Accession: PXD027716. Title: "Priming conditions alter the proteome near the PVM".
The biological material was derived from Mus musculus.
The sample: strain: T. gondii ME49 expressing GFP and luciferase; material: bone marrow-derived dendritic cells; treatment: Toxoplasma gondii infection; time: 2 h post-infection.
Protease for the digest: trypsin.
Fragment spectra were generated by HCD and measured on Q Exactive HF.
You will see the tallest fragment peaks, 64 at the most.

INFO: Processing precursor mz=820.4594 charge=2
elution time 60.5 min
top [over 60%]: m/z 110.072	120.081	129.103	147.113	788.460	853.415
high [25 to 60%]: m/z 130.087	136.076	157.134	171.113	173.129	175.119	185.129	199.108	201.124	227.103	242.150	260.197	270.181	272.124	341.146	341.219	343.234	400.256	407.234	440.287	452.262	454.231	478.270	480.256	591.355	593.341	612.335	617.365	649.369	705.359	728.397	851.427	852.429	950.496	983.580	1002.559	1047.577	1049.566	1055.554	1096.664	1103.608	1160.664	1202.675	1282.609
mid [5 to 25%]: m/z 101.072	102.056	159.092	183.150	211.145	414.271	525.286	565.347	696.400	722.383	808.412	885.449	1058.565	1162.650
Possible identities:
#1 ALTGHLEEVVLAM[+15.9949]LK, probability 0.99
Molecular formula: C73H126N18O22S; Mass error: +1.7 ppm; Explained intensity: 50%; Bond coverage: 12 of 14; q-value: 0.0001; Protein: Annexin A1 (Anxa1, P10107); Taxon: Mus musculus; Precursor neutral mass: 1638.904 Da; Order not shown by the fragments: A1-L2, T3-G4
Explained peaks: 788.460 (p-CH4SO²⁺), 129.103 (y1-H2O), 110.072 (immonium H), 147.113 (y1), 1049.566 (b10), 480.256 (b5), 452.262 (a5), 950.496 (b9), 593.341 (b6), 260.197 (y2), 983.580 (y9-CH4SO), 157.134 (a2), 185.129 (b2), 1047.577 (y9), 478.270 (y4), 130.087 (y1-NH3), 407.234 (y3), 1096.664 (y10-CH4SO), 1160.664 (y10), 343.234 (y3-CH4SO), 851.427 (b8), 649.369 (y11²⁺), 617.365 (y11-CH4SO²⁺), 591.355 (y5), 728.397 (y13²⁺), 565.347 (a6), 525.286 (b10²⁺), 696.400 (y13-CH4SO²⁺), 1162.650 (b11), 722.383 (b7), 414.271 (y4-CH4SO), 102.056 (immonium E)